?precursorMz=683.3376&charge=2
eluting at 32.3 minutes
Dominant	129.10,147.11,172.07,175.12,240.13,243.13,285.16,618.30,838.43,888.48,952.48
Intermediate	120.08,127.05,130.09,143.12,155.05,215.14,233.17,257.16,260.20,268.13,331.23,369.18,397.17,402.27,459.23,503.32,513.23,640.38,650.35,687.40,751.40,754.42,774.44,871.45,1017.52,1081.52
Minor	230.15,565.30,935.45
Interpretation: GNLENSTM[+15.9949]TAAIK
ID confidence: near certain
Modified residues: oxidation on M8
Chemical formula: C55H96N16O22S
Monoisotopic mass: 1364.6606 Da
Precursor mass error: +0.0 ppm
Explained intensity: 68%
Taxon: Homo sapiens
Residues the ladder does not order: G1-N2
What each peak is:
129.10	y1-H2O
130.09	y1-NH3
147.11	y1
155.05	b2-NH3
172.07	b2
215.14	internal-LE-CO
243.13	internal-LE
257.16	a3
260.20	y2
268.13	b3-NH3
285.16	b3
331.23	y3
397.17	b4-NH3
402.27	y4
503.32	y5
650.35	y6
687.40	y7-CH4SO
751.40	y7
774.44	y8-CH4SO
838.43	y8
888.48	y9-CH4SO
935.45	y9-NH3
952.48	y9
1017.52	y10-CH4SO
1081.52	y10

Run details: Sample from Homo sapiens. Experimental condition: clinical group: histologically normal; time: fetal; material: liver; extract: basic reversed-phase peptide fractionation; method: basic reversed-phase fractionation, LTQ Orbitrap Elite; fraction: 20. Peptides were generated by digestion with trypsin. Tandem mass spectra were obtained by HCD.